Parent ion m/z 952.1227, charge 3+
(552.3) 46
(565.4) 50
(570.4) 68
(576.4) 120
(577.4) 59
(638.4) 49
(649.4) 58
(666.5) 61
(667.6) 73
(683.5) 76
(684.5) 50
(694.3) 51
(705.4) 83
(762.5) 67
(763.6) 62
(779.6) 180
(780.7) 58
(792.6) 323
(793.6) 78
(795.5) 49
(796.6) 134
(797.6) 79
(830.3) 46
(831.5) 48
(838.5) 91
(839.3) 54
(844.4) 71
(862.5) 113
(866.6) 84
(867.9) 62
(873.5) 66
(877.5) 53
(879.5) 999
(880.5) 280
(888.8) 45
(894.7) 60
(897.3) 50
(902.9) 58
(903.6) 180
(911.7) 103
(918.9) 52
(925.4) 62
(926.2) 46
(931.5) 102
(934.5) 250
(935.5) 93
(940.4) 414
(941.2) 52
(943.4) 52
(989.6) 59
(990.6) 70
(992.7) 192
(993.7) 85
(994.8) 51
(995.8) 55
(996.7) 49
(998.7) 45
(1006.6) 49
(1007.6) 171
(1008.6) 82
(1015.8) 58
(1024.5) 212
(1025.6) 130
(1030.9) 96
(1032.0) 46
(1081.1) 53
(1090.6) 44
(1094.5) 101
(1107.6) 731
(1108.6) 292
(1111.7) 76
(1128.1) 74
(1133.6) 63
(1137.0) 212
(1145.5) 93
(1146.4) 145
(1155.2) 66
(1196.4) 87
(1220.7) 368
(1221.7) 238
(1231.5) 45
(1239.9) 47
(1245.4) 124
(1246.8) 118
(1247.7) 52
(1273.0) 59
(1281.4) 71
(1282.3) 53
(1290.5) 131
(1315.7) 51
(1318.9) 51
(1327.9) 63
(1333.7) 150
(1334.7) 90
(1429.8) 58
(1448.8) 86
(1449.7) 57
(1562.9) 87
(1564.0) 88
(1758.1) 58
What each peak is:
- 565.4: y(5)
- 795.5: y(7) +TE
- 866.6: y(8) +A
- 1094.5: y(10) +EV
- 1327.9: y(25)(2+)
- 862.5: b(8)
- 1133.6: b(11) +EAA
- 1246.8: b(12) +L
- 1333.7: b(13) +S
- 667.6: b(13)(2+)
- 1030.9: b(20)(2+)
- 1081.1: b(21)(2+) +T
- 1196.4: b(23)(2+) +ET
- 1290.5: b(25)(2+) +ST
- 1245.4: y(24)-H2O(2+)
- 1315.7: b(13)-H2O
- 1145.5: b(22)(2+) or y(22)-H2O(2+)
- 1247.7: b(12) iso1
- 1334.7: b(13) iso1
Leading candidate: SIM[Oxidation]QASEVEAALSAELNEVATETSTKE
Conf.: very likely, 90%
Other contenders: -
Molecular formula: C117H196N30O50S
Calculated monoisotopic mass: 2853.3437 Da
Error: +0.9 ppm
Intensity explained: 15%
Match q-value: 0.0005

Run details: Organisms in this study: Bathymodiolus thermophilus and Bathymodiolus azoricus. Sample conditions: material: gill tissue. The proteins had been digested by trypsin. Fragment m/z values are accurate only to about 0.5.